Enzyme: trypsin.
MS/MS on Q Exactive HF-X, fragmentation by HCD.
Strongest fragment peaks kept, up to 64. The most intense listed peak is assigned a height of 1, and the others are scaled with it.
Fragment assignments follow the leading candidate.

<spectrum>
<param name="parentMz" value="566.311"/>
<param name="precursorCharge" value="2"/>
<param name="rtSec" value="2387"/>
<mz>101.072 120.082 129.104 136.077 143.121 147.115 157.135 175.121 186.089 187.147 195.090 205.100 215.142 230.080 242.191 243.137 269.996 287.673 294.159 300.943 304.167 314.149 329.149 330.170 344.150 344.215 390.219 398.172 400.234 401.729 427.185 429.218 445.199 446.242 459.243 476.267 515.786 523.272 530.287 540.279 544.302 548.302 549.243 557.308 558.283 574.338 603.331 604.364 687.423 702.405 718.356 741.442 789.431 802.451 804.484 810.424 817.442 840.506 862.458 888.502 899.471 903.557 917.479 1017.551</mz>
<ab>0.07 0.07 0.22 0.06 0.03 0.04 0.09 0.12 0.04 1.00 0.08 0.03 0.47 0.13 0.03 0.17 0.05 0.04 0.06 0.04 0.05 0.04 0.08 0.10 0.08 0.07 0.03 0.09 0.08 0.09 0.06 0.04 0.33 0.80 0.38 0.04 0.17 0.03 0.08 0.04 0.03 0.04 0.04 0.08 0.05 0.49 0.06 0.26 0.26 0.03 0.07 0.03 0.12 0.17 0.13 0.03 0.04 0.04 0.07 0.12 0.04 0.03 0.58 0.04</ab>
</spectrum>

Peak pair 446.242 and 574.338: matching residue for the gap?
The spacing of 128.096 matches lysine (K), whose residue mass is 128.095.

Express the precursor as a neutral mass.
1130.607 Da, which is the difference m/z − 1.00728 multiplied by 2.

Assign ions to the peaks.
[(175.121, "y1"), (187.147, "a2"), (215.142, "b2"), (242.191, "internal-IK"), (287.673, "y5^2+"), (330.170, "b3"), (344.150, "internal-LDD"), (344.215, "y6^2+"), (401.729, "y7^2+"), (427.185, "b4-H2O"), (429.218, "y4-NH3"), (445.199, "b4"), (446.242, "y4"), (459.243, "y8^2+"), (515.786, "y9^2+"), (530.287, "a5"), (557.308, "precursor-H2O^2+"), (558.283, "b5"), (574.338, "y5"), (687.423, "y6"), (802.451, "y7"), (899.471, "y8-H2O"), (917.479, "y8")]

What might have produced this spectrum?
TLDDIKPSSR (almost certain)